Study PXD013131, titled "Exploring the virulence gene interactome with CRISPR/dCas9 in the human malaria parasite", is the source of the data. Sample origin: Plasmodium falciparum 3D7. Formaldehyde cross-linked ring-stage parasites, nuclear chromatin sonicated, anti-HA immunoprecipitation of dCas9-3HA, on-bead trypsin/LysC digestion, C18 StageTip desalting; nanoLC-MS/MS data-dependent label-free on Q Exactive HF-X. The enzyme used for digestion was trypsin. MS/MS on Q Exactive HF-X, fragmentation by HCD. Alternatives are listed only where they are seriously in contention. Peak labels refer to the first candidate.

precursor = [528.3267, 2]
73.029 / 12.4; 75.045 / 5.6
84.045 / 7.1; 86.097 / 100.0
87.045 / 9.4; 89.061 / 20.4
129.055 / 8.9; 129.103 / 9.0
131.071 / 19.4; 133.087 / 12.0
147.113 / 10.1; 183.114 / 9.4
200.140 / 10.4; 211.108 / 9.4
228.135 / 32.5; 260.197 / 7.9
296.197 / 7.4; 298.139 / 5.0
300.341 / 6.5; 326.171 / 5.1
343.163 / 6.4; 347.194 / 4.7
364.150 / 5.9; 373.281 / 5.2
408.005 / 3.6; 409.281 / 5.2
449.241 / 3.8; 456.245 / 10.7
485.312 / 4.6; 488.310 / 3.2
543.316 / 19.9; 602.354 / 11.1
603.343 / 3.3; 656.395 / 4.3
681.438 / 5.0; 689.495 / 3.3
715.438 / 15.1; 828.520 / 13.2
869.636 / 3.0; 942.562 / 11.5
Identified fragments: 86.097 is imm. L/I; 228.135 is b2; 715.438 is y6; 828.520 is y7; 942.562 is y8; 602.354 is y5; 456.245 is int. LLND; 200.140 is a2; 147.113 is y1; 211.108 is b2-NH3; 129.103 is y1-H2O; 260.197 is y2; 343.163 is int. LND; 373.281 is y3; 488.310 is y4
Best candidate: INLLNDLLK
Certainty: strong, 85%
Alternatives: LNLINDLLK - very weak, 15%
PTMs: none | Molecular formula: C48H86N12O14 | Matched intensity: 57%